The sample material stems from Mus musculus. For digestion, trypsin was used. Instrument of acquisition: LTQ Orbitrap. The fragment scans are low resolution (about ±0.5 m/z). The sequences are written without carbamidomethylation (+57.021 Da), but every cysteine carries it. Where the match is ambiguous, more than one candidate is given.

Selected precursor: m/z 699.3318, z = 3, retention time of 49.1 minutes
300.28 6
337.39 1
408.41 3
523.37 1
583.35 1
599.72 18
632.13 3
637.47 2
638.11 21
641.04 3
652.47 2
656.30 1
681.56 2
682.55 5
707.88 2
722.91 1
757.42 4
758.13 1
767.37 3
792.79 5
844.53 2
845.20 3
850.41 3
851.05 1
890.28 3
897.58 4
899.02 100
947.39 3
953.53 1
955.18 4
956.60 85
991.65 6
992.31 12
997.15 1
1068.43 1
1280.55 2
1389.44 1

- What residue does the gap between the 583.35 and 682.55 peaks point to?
  That is a gap of 99.20, so it matches valine (V) (residue mass 99.07).

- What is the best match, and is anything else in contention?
  IADPDAVK[Label:13C(6)]PDDWDEDAPSK[Label:13C(6)], confident

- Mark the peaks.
  899.02 is y16++, 956.60 is y17++, 638.11 is y17+++, 599.72 is y16+++, 992.31 is y18++, 300.28 is b3, 682.55 is b7, 757.42 is y13++, 890.28 is y16-H2O++, 850.41 is y15++, 845.20 is b15++, 408.41 is y4, 767.37 is y7, 641.04 is y11++, 1280.55 is y11, 707.88 is y12++, 652.47 is y6, 583.35 is b6, 337.39 is y3

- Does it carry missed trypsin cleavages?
  The peptide contains none.

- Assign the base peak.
  The m/z 899.02 peak is y16++, meaning the last 16 residues (PDAVKPDDWDEDAPSK), charge 2+.